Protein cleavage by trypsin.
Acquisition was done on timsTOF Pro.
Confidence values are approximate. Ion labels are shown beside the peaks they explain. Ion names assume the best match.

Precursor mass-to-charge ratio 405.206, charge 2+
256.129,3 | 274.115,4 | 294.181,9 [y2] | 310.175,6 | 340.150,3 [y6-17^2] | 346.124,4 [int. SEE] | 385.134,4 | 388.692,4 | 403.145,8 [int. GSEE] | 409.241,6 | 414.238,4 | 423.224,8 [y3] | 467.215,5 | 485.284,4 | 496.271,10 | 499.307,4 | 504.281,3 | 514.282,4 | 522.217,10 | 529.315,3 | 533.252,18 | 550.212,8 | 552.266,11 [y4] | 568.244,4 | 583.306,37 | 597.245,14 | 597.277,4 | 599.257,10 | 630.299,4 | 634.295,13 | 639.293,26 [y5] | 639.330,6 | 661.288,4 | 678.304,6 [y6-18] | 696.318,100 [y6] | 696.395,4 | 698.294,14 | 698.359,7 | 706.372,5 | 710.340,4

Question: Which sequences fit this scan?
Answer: IGSEEFK - 99%

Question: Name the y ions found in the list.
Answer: y2, y3, y4, y5 and y6.

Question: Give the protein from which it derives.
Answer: Lipocalin family protein (KSU80_16880, A0AB35CBA8), residues 111 to 117; it is shared, with other genes numbering 1.